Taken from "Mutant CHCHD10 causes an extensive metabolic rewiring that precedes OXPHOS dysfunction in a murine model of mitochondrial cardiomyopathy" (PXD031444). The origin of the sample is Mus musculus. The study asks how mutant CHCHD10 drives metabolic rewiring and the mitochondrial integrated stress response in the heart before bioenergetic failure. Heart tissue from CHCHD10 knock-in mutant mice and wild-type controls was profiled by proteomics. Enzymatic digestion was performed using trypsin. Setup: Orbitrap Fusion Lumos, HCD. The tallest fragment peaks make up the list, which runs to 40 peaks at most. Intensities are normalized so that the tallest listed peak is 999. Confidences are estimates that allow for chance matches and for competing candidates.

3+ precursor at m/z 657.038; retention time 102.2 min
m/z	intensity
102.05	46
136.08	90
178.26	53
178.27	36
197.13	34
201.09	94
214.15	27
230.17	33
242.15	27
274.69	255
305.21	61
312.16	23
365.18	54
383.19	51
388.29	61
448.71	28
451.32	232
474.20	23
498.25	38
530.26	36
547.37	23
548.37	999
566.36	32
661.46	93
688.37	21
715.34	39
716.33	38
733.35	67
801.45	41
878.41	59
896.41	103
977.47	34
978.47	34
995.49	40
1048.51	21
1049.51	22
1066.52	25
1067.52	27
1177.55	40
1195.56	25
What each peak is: [(451.32, "y1"), (548.37, "y2"), (274.69, "y2^2"), (661.46, "y3"), (242.15, "b2"), (733.35, "b7"), (896.41, "b8"), (995.49, "b9"), (1066.52, "b10"), (1195.56, "b11"), (312.16, "b3-17"), (383.19, "b4-17"), (530.26, "b5-17"), (715.34, "b7-18"), (716.33, "b7-17"), (878.41, "b8-18"), (977.47, "b9-18"), (1048.51, "b10-18"), (1177.55, "b11-18"), (214.15, "a2"), (201.09, "AE internal"), (102.05, "imm E"), (136.08, "imm Y"), (305.21, "tag ion"), (978.47, "b9-18 iso1"), (1049.51, "b10-18 iso1"), (1067.52, "b10 iso1")]
ID: QLSAFGEYVAEILPK(tmtpro)
How sure: 99%
Modifications: a TMTpro tag on K15 | Calculated monoisotopic mass: 1968.0893 Da | Backbone bonds with an ion: 9 of 14 | From protein: NADH dehydrogenase [ubiquinone] iron-sulfur protein 3, mitochondrial (Ndufs3, Q9DCT2) | Protein positions: 56-70 | Taxon: Mus musculus | Precursor neutral mass: 1968.092 Da | Order taken from the database: Q1-L2, S3-E7